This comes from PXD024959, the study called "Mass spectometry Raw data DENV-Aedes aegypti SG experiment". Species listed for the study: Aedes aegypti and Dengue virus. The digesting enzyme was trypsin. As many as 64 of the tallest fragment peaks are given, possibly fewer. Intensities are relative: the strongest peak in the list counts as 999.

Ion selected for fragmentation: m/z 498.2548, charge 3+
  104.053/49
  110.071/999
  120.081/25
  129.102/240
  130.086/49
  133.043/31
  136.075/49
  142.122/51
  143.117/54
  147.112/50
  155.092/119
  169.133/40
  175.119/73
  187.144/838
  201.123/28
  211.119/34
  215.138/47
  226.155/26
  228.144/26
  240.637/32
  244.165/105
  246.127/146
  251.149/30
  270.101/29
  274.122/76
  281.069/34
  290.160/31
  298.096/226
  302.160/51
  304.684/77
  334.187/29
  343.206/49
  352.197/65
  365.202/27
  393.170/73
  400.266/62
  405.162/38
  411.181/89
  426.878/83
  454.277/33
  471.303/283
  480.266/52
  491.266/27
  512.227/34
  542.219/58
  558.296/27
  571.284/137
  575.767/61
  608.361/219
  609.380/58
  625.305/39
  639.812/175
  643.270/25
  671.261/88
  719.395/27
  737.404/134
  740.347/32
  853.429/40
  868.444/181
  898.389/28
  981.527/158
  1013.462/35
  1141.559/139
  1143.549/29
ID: TIHC[+57.0215]LMEHARPK, secure
Backbone bonds with an ion: 10 of 11
Measured neutral mass: 1491.743 Da
Fragment assignments:
147.112 → y1
244.165 → y2
400.266 → y3
471.303 → y4
608.361 → y5
304.684 → y5^2+
737.404 → y6
868.444 → y7
981.527 → y8
491.266 → y8^2+
1141.559 → y9
571.284 → y9^2+
639.812 → y10^2+
426.878 → y10^3+
215.138 → b2
352.197 → b3
512.227 → b4
625.305 → b5
129.102 → y1-H2O
130.086 → y1-NH3
226.155 → y2-H2O
454.277 → y4-NH3
719.395 → y6-H2O
334.187 → b3-H2O
187.144 → a2
228.144 → int(AR)
246.127 → int(C[+57.0215]L-CO)
251.149 → int(IH)
270.101 → int(HC[+57.0215]-CO)
274.122 → int(C[+57.0215]L)
298.096 → int(HC[+57.0215])
365.202 → int(HAR)
405.162 → int(C[+57.0215]LM)
411.181 → int(IHC[+57.0215])
542.219 → int(HC[+57.0215]LM)
104.053 → imm. M
110.071 → imm. H
133.043 → imm. C(cam)